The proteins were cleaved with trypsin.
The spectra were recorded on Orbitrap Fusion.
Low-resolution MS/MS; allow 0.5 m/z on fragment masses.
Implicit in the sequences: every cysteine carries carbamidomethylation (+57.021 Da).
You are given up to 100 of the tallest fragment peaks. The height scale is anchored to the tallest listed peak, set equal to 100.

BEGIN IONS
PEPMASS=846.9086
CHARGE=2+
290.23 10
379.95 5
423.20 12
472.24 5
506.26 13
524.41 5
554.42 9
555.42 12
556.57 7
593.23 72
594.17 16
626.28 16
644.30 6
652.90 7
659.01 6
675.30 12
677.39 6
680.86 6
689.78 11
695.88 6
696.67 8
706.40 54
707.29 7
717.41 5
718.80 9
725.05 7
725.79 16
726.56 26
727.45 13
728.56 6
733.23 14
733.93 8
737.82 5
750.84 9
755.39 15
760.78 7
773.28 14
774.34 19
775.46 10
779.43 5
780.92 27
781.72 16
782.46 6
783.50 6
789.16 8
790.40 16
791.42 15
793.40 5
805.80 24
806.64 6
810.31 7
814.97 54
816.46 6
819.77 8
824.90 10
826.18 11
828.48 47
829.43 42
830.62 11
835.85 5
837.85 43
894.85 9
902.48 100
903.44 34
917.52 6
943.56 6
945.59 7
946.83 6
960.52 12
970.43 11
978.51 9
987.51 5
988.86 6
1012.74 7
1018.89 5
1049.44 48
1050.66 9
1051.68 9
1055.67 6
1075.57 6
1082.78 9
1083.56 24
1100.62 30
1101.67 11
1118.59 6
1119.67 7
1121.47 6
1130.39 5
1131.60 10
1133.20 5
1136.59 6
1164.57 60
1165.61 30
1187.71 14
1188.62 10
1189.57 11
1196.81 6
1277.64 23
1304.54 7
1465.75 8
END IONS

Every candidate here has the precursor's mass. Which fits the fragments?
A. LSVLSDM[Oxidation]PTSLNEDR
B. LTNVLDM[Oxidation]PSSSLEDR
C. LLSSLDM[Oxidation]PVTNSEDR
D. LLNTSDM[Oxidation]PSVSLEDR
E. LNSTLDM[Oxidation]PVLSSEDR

Candidate E. The matched b and y ions number 4 for A, 5 for B, 6 for C, 11 for D and 18 for E.

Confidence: 99%
Marked peaks: 290.23 = y2, 506.26 = y4, 593.23 = y5, 706.40 = y6, 902.48 = y8, 1049.44 = y9, 1164.57 = y10, 1277.64 = y11, 689.78 = y12++, 1465.75 = y13, 790.40 = y14++, 644.30 = b6, 791.42 = b7, 987.51 = b9, 1100.62 = b10, 1187.71 = b11, 626.28 = b6-H2O, 774.34 = b7-NH3, 970.43 = b9-NH3, 1083.56 = b10-NH3, 837.85 = precursor-H2O++, 594.17 = y5 13C, 707.29 = y6 13C, 775.46 = b7-NH3 13C, 903.44 = y8 13C, 1101.67 = b10 13C, 1165.61 = y10 13C, 1188.62 = b11 13C